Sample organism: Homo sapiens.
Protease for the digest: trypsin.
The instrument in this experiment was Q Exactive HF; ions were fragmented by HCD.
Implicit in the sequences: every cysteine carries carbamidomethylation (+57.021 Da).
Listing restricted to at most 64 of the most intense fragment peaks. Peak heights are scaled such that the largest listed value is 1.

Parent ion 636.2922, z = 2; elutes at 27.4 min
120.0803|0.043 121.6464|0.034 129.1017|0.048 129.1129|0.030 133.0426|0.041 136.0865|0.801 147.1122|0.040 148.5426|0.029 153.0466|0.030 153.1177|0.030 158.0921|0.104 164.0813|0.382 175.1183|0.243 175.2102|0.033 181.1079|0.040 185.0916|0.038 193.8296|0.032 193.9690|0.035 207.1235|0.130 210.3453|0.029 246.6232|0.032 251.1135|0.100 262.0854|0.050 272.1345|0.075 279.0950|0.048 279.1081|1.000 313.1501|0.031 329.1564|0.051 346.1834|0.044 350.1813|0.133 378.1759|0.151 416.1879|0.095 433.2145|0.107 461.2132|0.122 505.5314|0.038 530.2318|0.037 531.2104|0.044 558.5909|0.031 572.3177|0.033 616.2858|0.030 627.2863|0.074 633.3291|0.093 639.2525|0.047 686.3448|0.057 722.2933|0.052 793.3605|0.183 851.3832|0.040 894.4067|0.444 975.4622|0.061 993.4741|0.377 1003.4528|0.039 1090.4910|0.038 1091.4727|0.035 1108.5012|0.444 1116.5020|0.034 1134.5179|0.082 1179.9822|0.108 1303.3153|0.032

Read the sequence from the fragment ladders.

Precursor (2+) at m/z 636.2922: neutral mass 1270.570 Da.

y ladder as read from the C-terminus, with water plus a proton (19.018) as the base:
y1 175.1183: +156.1005 = R
y 346.1834: +171.0651 = maybe G + N; order not shown
y 433.2145: +87.0311 = S
y 633.3291: +200.1146 = maybe L/I + S, or T + V; order not shown
y 793.3605: +160.0314 = C(+57.02)
y 894.4067: +101.0462 = T
y 993.4741: +99.0674 = V
y 1108.5012: +115.0271 = D
From: last y ion; to: whole peptide (MH+); difference: 163.08 = maybe Y

Reading from the N-terminal end, the b series starts at a proton (1.007):
b1 164.0813: +163.0740 = maybe Y
b2 279.1081: +115.0268 = D
b3 378.1759: +99.0678 = V
b5 639.2525: +261.0766 = maybe C(+57.02) + T, or M(+15.99) + N; order not shown

Putting the steps together: [gap 163.0740]DVTC[gap 200.1146]S[gap 171.0651]R. This is not a full sequence.

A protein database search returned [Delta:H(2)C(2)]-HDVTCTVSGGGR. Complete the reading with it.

Gap 163.0740 -> [Delta:H(2)C(2)]-H (163.075)
Gap 200.1146 -> TV (200.116)
Gap 171.0651 -> GGG (171.064)
Peptide mass: 1270.572 Da (calculated).

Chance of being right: 90%
Labelled peaks:
y1 +R	175.12
y4 +GGG	346.18
y5 +S	433.21
y7 +TV	633.33
y8 +C	793.36
y9 +T	894.41
y10 +V	993.47
y11 +D	1108.50
b1 +[Delta:H(2)C(2)]-H	164.08
b2 +D	279.11
b3 +V	378.18
b5 +TC	639.25
y1-NH3	158.09
y3-NH3	272.13
y4-NH3	329.16
y5-NH3	416.19
y10-H2O	975.46
y11-H2O	1090.49
y11-NH3	1091.47
b4-H2O	461.21
b6-H2O	722.29
a1	136.09
a2	251.11
a3	350.18
parent-H2O++	627.29
internal-TC	262.09
immonium R	129.11
immonium C(cam)	133.04